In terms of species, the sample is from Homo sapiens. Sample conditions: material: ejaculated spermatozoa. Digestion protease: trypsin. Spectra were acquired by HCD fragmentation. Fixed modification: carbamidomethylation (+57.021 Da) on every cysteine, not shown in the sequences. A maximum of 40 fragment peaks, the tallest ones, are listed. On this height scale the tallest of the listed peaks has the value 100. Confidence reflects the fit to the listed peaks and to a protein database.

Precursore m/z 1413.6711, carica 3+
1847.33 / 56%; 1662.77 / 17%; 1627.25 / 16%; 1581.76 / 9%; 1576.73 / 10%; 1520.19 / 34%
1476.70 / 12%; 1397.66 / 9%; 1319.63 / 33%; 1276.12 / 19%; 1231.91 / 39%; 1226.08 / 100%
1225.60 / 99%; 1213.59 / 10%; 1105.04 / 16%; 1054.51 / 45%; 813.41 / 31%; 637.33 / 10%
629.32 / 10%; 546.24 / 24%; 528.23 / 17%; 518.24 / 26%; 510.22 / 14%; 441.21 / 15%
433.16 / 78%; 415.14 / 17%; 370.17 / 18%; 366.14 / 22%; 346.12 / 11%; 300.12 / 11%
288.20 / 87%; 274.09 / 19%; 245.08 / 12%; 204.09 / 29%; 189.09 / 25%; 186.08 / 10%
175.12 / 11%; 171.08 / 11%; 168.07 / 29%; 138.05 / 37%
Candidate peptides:
* STEDLPGSQATLSQWSTPGSTPSRWPSPSPTAMPSPEDLR | 90%
Mods: none
Molecular formula: C182H280N50O65S
Calculated mass: 4237.9862 Da
Cleavages seen: 16 of 39
Source protein: Protein MENT (MENT, Q9BUN1)
Residues: 161-200
Protein's organism: Homo sapiens
Observed mass: 4237.991 Da
Ions assigned: 171.08 b_2-H2O | 175.12 y_1 | 189.09 b_2 | 245.08 int ED | 288.20 y_2 | 300.12 b_3-H2O | 346.12 int TED | 370.17 int PGSQ | 415.14 b_4-H2O | 433.16 b_4 | 441.21 int PGSQA | 518.24 a_5 | 528.23 b_5-H2O | 546.24 b_5 | 629.32 y_5 | 813.41 y_7 | 1054.51 y_19++ | 1105.04 y_20++ | 1213.59 y_11 | 1225.60 y_23++ | 1276.12 y_24++ | 1319.63 y_25++ | 1397.66 y_13 | 1476.70 y_27++ | 1581.76 y_15